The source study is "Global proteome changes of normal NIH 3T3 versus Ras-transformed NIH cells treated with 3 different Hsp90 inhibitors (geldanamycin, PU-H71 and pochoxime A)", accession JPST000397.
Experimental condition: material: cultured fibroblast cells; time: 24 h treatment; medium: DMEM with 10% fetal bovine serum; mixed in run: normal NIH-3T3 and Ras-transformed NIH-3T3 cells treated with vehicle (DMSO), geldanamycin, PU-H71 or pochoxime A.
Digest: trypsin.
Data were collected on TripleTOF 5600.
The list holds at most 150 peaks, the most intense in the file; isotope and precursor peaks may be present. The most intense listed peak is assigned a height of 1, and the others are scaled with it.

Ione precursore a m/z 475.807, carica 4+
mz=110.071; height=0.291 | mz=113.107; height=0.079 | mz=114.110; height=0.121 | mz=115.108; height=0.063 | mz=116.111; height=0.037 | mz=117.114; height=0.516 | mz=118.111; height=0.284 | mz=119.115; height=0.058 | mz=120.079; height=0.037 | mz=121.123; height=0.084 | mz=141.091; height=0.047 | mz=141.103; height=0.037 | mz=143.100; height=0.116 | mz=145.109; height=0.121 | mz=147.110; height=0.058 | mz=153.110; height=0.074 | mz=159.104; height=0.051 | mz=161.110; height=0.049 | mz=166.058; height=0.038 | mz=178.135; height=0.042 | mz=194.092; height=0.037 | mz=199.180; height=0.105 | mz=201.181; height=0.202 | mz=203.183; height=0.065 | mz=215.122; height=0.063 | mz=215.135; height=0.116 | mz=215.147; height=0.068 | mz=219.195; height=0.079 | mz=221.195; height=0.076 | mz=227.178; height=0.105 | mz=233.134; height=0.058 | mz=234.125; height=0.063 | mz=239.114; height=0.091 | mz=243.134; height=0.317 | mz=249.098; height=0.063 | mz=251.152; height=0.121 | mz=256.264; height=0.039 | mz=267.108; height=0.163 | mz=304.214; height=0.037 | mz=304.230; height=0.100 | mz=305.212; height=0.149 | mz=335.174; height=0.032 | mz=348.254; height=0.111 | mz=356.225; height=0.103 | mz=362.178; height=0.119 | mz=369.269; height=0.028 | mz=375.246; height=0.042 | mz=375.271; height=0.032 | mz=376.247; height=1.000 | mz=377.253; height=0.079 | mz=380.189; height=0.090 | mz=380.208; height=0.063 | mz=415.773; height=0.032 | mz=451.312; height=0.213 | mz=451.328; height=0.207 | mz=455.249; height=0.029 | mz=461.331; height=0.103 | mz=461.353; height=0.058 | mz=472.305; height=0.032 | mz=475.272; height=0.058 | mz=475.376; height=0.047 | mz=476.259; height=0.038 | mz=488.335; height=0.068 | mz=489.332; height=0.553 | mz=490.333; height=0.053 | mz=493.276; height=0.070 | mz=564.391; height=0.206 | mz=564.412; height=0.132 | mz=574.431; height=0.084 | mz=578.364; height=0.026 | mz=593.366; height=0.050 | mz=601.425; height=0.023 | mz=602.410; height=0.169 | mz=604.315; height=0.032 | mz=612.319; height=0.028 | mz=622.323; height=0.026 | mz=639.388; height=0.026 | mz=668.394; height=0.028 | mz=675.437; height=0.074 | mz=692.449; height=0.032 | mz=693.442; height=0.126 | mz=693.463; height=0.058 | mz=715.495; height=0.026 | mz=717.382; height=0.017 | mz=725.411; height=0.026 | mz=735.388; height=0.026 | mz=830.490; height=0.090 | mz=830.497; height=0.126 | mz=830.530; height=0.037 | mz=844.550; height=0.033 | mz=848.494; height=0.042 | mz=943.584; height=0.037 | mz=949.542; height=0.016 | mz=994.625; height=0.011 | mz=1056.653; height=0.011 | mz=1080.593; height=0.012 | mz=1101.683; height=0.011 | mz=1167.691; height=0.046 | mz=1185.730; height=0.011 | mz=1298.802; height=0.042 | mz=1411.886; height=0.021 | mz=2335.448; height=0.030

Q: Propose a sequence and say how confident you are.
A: (itraq8)-ALLLEILHEIK(itraq8) (prob. 99%)

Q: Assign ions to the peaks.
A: 451.312 is y1; 564.412 is y2; 693.442 is y3; 830.497 is y4; 943.584 is y5; 472.305 is y5^2; 1056.653 is y6; 1185.730 is y7; 593.366 is y7^2; 1298.802 is y8; 1411.886 is y9; 376.247 is b1; 489.332 is b2; 602.410 is b3; 715.495 is b4; 844.550 is b5; 675.437 is y3-H2O; 1167.691 is y7-H2O; 348.254 is a1; 461.331 is a2; 574.431 is a3; 239.114 is HE-CO internal; 243.134 is LE internal; 249.098 is HE-H2O internal; 267.108 is HE internal; 362.178 is LHE-H2O internal; 380.189 is LHE internal; 493.276 is EILH internal; 110.071 is Imm-H; 305.212 is tag ion; 113.107 is tag reporter; 114.110 is tag reporter; 115.108 is tag reporter; 116.111 is tag reporter; 117.114 is tag reporter; 118.111 is tag reporter; 119.115 is tag reporter; 121.123 is tag reporter; 377.253 is b1 13C; 490.333 is b2 13C

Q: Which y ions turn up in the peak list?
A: y1, y2, y3, y4, y5, y6, y7, y8 and y9.